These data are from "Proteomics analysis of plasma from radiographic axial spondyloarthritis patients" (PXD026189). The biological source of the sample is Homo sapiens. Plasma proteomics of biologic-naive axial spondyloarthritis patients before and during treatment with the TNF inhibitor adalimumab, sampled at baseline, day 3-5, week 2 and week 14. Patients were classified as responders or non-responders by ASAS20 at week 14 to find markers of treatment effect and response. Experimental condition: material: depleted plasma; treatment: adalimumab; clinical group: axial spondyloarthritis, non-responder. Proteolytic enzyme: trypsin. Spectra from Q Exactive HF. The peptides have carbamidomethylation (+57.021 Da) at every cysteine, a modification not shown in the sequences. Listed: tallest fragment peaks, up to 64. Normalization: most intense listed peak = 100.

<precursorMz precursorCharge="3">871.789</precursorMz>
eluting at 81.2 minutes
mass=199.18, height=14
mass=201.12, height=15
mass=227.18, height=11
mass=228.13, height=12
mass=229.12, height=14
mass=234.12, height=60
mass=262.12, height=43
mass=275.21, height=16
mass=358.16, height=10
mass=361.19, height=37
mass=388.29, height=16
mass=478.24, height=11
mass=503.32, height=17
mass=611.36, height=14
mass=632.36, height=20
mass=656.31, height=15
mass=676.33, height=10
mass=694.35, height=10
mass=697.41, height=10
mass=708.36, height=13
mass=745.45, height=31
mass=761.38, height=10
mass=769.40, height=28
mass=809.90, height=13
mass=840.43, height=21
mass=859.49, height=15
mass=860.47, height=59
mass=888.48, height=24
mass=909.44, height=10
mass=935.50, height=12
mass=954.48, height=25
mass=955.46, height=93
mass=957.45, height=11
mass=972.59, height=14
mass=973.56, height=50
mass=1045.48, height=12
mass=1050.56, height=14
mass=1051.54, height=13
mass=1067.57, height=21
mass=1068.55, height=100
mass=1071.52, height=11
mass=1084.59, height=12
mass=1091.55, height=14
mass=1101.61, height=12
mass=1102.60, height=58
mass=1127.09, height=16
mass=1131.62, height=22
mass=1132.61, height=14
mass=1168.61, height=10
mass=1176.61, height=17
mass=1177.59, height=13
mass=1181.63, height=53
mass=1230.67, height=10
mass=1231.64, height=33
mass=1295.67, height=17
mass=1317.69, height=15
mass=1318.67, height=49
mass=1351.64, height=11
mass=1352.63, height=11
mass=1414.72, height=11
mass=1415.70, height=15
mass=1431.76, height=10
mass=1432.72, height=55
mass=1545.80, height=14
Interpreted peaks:
275.21 y(2)
388.29 y(3)
503.32 y(4)
632.36 y(5)
745.45 y(6)
860.47 y(7)
973.56 y(8)
1102.60 y(9)
1231.64 y(10)
1318.67 y(11)
1432.72 y(12)
1545.80 y(13)
1091.55 y(19)++
1127.09 y(20)++
1176.61 y(21)++
262.12 b(2)
361.19 b(3)
656.31 b(6)
769.40 b(7)
840.43 b(8)
955.46 b(9)
478.24 b(9)++
1068.55 b(10)
1181.63 b(11)
1295.67 b(12)
1084.59 y(9)-H2O
1414.72 y(12)-H2O
1415.70 y(12)-NH3
234.12 a(2)
199.18 int(IL-CO)
201.12 int(N(+0.98)I-CO)
227.18 int(IL)
228.13 int(LN)
229.12 int(N(+0.98)I)
358.16 int(ELD)
First choice: NFVASHIAN(+0.98)ILNSEELDIQ(+0.98)DLKK (confidence 99%)
Modified residues: deamidation on N9 and deamidation on Q19 | Explained intensity: 73% | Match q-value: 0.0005 | Protein's organism: Homo sapiens | Measured neutral mass: 2612.345 Da | Order not fixed by the main ion series: N1-F2, S5-H6